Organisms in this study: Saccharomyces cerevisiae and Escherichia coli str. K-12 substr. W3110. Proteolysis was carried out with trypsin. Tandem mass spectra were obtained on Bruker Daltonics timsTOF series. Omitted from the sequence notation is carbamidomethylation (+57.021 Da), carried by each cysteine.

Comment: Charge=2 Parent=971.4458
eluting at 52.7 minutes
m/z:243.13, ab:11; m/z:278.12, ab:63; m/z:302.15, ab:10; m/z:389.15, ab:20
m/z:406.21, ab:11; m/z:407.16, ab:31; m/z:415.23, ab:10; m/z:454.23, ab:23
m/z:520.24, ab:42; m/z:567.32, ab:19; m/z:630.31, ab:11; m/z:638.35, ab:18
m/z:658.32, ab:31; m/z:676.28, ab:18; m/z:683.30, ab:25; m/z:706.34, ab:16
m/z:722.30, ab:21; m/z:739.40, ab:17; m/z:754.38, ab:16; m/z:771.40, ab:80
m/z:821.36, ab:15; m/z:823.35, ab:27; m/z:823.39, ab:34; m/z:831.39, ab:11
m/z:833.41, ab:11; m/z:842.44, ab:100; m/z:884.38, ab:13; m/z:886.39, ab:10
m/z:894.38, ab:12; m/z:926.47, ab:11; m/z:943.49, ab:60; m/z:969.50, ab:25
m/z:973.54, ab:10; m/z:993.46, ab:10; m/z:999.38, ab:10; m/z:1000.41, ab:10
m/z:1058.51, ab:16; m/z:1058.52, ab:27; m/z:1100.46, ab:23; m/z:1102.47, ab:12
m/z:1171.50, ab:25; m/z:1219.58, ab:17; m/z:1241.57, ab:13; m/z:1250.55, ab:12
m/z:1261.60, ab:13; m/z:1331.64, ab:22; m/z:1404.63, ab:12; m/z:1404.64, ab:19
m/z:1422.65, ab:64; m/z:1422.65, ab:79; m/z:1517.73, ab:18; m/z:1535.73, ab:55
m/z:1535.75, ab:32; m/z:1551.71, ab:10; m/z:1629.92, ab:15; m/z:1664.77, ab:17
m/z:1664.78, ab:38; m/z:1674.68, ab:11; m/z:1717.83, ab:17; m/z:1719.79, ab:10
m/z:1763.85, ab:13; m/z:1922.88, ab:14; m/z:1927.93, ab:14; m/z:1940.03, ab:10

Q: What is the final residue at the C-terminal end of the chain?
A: Cysteine (C).

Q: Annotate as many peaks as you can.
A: internal LE 243.13, y2 278.12, b3 302.15, y3-H2O 389.15, y3 407.16, b4 415.23, internal PIDQ 454.23, y4 520.24, internal PIDQLA 638.35, b6 658.32, y5 683.30, b7-NH3 754.38, b7 771.40, b8 842.44, y7 884.38, b9-NH3 926.47, b9 943.49, b10 1058.51, y9 1100.46, y10 1171.50, b12-H2O 1241.57, b13-H2O 1404.64, b13 1422.65, b14-H2O 1517.73, b14 1535.73, b15 1664.78, y15-H2O 1719.79, b16 1763.85

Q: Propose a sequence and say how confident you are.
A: GFPIDQLATDSNYLEVC
Certainty: 0.99